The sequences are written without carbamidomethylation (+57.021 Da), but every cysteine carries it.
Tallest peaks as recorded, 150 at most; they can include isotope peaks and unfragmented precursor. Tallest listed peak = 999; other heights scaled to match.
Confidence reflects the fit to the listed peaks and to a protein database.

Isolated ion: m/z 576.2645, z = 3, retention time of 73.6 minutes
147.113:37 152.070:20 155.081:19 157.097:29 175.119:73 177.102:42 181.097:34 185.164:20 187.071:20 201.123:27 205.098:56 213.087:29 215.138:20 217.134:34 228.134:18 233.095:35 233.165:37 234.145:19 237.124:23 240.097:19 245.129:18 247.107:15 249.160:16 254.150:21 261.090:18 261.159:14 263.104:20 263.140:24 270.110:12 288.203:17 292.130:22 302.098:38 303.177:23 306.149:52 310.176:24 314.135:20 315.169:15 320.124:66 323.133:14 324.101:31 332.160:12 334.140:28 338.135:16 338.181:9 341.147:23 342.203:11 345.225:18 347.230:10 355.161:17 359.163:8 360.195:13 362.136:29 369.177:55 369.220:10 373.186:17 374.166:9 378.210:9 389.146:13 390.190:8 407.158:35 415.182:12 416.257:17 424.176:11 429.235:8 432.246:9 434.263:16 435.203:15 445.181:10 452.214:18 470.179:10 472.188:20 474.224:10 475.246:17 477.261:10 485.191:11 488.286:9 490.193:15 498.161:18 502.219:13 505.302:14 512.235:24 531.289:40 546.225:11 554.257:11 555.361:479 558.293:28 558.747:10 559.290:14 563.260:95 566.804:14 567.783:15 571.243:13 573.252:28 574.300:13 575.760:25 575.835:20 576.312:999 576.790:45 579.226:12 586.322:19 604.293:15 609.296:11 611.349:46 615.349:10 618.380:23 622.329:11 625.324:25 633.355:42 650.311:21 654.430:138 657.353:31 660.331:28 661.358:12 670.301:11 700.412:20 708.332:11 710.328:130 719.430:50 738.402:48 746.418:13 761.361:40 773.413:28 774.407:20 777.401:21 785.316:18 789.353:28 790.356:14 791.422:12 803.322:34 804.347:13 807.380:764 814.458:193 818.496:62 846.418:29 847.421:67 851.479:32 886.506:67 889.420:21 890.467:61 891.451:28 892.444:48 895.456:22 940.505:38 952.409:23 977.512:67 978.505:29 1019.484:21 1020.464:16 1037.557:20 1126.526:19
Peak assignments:
175.119  y1
205.098  a2
233.095  b2
334.140  a3
362.136  b3
373.186  internal PFQ
389.146  internal QEM
435.203  y3
472.188  b5-H2O
490.193  b5
563.260  y4
710.328  y5
803.322  b8-H2O
807.380  y6
889.420  y7-NH3
Candidate sequences:
- TMEGATETVPFQEMR (0.99)
Calculated mass: 1725.7702 Da; Error: +0.8 ppm; Share of listed intensity explained: 22%; Bond coverage: 8 of 14; Protein: DUF4795 domain-containing protein (g.27942, A0A1B6GVF0); Location: 116-130; Precursor neutral mass: 1725.772 Da; Order not shown by the fragments: T1-M2, G4-A5, T6-V9, E13-M14
Further peaks fit a co-eluting peptide: SSYCVPILGR, 2+, precursor 576.30. Ions: b3 338.135, y3 345.225, b4 498.161, y5 555.361, y6 654.430, y7 814.458

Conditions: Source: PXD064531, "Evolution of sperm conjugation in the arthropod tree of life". Sample details: organism: Cuerna striata; material: spermatostyles (pooled from several males); extract: SDS-PAGE gel slice, in-gel tryptic digest; fraction: gel slice 2. The digesting enzyme was trypsin. Instrument | Orbitrap Fusion Lumos.